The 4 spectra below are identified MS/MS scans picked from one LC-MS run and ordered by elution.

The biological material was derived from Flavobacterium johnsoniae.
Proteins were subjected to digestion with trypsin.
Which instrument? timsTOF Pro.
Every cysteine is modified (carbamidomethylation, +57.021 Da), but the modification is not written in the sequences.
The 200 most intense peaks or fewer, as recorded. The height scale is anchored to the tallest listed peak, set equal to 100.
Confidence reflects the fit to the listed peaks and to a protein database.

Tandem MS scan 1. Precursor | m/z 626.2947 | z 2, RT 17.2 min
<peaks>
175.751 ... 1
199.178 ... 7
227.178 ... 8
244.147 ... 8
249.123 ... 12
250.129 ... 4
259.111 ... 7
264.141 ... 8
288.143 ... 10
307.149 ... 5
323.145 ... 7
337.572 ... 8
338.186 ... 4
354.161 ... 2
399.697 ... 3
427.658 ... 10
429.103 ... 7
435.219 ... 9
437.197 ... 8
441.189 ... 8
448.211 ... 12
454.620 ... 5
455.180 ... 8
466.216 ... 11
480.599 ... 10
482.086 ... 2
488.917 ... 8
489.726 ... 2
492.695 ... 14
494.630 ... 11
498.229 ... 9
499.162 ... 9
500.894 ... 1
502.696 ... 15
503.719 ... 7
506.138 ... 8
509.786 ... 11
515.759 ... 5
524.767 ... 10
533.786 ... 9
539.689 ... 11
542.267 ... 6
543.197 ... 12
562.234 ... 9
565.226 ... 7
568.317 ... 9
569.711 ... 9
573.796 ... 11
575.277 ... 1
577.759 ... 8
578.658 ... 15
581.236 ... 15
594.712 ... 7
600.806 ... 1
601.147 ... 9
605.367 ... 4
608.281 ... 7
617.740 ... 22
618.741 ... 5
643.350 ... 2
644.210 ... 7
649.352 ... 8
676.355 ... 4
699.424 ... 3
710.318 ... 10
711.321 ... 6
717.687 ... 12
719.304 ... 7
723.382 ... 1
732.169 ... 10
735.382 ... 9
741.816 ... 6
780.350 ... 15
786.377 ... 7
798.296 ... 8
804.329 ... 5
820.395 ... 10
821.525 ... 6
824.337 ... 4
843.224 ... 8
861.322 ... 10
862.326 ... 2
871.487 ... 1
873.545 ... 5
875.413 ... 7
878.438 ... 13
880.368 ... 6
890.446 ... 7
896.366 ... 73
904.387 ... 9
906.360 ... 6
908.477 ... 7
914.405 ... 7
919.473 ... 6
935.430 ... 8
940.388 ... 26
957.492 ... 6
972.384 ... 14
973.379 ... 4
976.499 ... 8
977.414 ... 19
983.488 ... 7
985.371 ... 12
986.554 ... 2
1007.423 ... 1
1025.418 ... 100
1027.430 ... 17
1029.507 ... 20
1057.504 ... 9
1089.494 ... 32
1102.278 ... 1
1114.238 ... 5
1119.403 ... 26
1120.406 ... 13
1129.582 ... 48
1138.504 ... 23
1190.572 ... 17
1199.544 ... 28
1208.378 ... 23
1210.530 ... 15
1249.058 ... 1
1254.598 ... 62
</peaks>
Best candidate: IIEGEENEYR
Reliability: 0.99
Modifications: none | Molecular formula: C53H82N14O21 | Precursor error: -2.4 ppm | Measured neutral mass: 1250.575 Da
Annotation: 199.18 (a2), 227.18 (b2), 338.19 (y2), 710.32 (y5), 711.32 (y5 isotope), 896.37 (y7), 914.41 (b8), 1007.42 (y8-H2O), 1025.42 (y8), 1138.50 (y9)

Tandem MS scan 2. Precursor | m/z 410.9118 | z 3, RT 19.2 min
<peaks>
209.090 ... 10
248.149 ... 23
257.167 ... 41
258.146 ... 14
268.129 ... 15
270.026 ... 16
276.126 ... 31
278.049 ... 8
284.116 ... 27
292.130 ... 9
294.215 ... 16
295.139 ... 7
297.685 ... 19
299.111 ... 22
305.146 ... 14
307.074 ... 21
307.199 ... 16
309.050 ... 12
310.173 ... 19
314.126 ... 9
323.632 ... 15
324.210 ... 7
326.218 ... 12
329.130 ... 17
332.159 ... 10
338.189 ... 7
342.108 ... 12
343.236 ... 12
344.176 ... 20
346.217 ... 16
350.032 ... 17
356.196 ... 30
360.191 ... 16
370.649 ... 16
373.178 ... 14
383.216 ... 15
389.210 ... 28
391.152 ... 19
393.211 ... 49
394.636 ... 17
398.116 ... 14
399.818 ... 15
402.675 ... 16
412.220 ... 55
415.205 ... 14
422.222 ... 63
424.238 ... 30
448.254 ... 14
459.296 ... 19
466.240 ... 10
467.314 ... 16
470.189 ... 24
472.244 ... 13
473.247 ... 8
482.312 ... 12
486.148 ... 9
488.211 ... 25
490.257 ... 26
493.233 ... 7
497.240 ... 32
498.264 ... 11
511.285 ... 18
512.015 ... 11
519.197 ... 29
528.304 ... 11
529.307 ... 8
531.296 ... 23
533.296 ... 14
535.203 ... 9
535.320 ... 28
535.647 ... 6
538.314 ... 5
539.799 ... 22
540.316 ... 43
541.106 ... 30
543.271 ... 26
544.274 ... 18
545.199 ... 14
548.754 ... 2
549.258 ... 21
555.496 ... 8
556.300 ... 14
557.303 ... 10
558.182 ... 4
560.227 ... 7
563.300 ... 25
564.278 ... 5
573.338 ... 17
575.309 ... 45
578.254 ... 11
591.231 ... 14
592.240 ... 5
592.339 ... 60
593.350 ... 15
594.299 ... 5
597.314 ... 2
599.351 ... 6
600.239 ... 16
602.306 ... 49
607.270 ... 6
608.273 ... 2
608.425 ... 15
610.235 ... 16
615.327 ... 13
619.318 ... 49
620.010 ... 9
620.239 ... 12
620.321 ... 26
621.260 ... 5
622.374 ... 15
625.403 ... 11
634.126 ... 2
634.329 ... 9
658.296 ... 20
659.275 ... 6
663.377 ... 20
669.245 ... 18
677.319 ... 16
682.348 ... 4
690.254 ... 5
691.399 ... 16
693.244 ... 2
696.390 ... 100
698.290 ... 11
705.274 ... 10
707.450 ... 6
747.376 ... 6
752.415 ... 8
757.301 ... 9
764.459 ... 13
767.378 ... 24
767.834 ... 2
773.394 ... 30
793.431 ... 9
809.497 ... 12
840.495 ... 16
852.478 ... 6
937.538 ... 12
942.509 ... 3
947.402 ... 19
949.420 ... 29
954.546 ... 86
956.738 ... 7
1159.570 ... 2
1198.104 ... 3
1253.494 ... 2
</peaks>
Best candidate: KKPADVGLFQK
Reliability: 0.85
Could also be: other, probability 0.15
Modifications: none | Molecular formula: C57H95N15O15 | Precursor error: +0.3 ppm | Measured neutral mass: 1229.714 Da
Annotation: 258.15 (y2-NH3), 346.22 (y6++), 535.32 (y4), 540.32 (b5), 575.31 (y5-NH3), 592.34 (y5), 691.40 (y6), 696.39 (b7), 809.50 (b8)

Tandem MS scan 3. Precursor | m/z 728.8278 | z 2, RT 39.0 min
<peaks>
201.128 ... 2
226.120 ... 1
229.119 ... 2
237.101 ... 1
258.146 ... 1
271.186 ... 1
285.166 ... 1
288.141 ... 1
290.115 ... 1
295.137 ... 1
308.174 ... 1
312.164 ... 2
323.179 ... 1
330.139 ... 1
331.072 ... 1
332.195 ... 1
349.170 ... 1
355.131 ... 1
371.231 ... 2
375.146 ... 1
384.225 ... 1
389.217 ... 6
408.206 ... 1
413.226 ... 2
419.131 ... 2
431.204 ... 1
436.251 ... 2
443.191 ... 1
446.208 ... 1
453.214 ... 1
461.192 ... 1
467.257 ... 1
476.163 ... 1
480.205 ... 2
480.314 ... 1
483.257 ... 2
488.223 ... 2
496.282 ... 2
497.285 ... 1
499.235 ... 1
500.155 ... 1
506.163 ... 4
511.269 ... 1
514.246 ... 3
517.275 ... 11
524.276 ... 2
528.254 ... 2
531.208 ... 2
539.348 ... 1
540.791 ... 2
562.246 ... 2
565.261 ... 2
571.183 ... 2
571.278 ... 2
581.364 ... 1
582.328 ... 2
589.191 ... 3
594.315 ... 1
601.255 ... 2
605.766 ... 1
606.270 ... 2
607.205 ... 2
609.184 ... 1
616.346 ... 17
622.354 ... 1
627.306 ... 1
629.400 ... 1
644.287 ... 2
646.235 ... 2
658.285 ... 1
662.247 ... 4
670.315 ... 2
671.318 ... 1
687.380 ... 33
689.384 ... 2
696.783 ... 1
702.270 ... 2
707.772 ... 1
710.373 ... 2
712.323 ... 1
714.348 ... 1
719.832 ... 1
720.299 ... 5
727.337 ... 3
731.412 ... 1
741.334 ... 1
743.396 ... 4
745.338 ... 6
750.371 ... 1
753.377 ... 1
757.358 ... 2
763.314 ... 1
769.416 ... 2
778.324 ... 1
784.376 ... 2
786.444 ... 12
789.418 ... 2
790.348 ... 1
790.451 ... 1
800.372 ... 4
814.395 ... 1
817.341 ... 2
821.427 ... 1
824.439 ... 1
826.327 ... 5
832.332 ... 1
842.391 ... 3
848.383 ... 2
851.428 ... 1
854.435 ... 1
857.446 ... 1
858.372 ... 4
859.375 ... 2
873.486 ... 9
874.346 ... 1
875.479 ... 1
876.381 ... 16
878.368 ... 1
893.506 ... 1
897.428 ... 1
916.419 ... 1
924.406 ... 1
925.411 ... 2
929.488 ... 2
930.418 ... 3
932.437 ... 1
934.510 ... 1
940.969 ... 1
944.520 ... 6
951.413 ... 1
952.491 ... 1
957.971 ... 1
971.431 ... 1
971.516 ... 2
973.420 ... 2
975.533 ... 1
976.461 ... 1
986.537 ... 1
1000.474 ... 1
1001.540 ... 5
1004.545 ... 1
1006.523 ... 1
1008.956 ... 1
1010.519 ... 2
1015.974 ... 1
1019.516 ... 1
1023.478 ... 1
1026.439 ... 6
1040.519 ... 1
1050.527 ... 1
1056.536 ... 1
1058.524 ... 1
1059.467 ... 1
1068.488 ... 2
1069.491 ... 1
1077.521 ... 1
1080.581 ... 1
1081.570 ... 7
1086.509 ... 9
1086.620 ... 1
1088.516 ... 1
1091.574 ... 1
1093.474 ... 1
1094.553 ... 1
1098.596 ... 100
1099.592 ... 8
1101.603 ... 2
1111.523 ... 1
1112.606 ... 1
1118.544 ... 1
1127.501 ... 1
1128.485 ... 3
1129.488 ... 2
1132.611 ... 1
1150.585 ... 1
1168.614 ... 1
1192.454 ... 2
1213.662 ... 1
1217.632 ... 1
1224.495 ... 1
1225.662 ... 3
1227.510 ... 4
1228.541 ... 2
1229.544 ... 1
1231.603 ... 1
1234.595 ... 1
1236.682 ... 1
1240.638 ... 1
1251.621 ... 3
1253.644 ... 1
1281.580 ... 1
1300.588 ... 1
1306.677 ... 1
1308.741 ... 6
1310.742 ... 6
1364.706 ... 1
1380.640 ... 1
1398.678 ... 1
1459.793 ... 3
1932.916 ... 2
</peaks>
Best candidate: DITTTVCWMDSK
Reliability: 0.90
Modifications: only the fixed ones | Molecular formula: C61H97N15O22S2 | Precursor error: +2.5 ppm | Measured neutral mass: 1455.641 Da
Annotation: 229.12 (b2), 349.17 (y3), 480.21 (y4), 514.25 (b5-H2O), 605.77 (y10-H2O++), 606.27 (y10-NH3++), 719.83 (prec-H2O++), 720.30 (prec-NH3++), 826.33 (y6), 1026.44 (y8), 1127.50 (y9), 1228.54 (y10), 1229.54 (y10 isotope)
Likely also present: GVITDSDGMPLPGASVAVQGGQK [z=3] - 332.20 (y3), 371.23 (b4), 389.22 (y4), 517.28 (y5), 616.35 (y6), 687.38 (y7), 745.34 (b8), 786.44 (y8), 873.49 (y9), 876.38 (b9), 944.52 (y10), 1001.54 (y11), 1086.51 (b11), 1098.60 (y12)

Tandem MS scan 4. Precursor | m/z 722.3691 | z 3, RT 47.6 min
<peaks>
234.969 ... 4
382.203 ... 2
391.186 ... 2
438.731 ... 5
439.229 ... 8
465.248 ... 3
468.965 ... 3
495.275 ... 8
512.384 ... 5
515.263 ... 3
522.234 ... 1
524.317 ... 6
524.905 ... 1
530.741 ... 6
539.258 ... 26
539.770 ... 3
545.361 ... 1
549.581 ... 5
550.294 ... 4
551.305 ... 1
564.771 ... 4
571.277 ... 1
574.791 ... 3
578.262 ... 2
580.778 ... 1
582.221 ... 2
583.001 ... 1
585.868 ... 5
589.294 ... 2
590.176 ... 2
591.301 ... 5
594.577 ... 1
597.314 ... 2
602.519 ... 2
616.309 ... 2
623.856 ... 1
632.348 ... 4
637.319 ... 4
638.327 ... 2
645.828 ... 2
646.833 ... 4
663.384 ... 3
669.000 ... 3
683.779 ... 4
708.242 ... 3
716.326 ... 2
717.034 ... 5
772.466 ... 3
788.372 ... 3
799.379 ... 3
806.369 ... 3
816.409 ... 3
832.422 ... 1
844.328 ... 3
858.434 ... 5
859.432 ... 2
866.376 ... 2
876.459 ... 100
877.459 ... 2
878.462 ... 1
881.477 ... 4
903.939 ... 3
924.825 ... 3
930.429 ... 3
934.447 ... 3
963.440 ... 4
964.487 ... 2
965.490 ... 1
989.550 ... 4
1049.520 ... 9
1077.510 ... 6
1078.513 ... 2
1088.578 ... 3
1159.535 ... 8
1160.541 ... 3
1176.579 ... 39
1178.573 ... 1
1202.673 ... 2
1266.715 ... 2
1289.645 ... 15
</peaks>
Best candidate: FDLDKNMVNVIPNSIGFNK
Reliability: 0.90
Modifications: none | Molecular formula: C97H153N25O29S | Precursor error: -6.1 ppm | From protein: Candidate alpha-glycosyltransferase Glycosyltransferase family 4 (Fjoh_0340, A5FN35) | Measured neutral mass: 2164.085 Da
Annotation: 438.73 (y8++), 465.25 (y4), 495.28 (y9++), 530.74 (b9-NH3++), 539.26 (b9++), 597.31 (y16+++), 616.31 (int. PNSIGF), 716.33 (b6-NH3), 858.43 (y8-H2O), 859.43 (y8-H2O isotope), 876.46 (y8), 877.46 (y8 isotope), 878.46 (y8 2nd isotope), 989.55 (y9), 1049.52 (a9), 1077.51 (b9), 1078.51 (b9 isotope), 1159.54 (b10-NH3), 1160.54 (b10-NH3 isotope), 1176.58 (b10), 1202.67 (y11), 1289.65 (b11)